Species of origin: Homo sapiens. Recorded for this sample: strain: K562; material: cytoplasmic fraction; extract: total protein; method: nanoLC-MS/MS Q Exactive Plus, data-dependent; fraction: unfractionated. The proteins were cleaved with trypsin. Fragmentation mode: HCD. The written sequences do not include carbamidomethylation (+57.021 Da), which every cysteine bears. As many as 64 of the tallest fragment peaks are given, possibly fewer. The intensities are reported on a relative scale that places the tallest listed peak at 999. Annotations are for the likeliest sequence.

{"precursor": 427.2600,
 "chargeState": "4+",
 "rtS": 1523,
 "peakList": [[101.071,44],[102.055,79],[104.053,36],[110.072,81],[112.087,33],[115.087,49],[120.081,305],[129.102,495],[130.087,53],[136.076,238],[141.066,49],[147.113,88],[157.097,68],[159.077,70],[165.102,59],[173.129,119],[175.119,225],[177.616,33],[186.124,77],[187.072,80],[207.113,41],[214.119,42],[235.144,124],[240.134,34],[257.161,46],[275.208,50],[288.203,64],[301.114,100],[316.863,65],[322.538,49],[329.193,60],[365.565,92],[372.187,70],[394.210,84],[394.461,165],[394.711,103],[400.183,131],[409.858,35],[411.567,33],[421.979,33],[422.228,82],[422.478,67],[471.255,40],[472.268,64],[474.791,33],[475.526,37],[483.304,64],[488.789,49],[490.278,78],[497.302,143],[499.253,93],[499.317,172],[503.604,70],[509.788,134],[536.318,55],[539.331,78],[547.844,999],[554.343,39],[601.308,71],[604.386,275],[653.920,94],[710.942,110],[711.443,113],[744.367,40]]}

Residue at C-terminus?
That is arginine (R).

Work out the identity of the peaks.
- 102.055: E immonium
- 112.087: R-NH3 immonium
- 129.102: a(2)
- 157.097: b(2)
- 159.077: int(GE-CO)
- 175.119: y(1)
- 186.124: int(NV-CO)
- 187.072: int(GE)
- 214.119: int(NV)
- 301.114: int(GEN)
- 365.565: y(9)+++
- 372.187: a(4)
- 400.183: b(4)
- 471.255: a(5)
- 499.253: b(5)
- 499.317: y(8)++
- 536.318: y(14)+++
- 539.331: y(9)-NH3++
- 547.844: y(9)++
- 604.386: y(10)++
- 653.920: y(11)++
- 710.942: y(12)++
- 711.443: y(12)++ isotope

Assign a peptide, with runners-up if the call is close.
  VGENVLPPKREIAKR (very likely)

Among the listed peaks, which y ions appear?
y1, y8, y9, y10, y11, y12 and y14.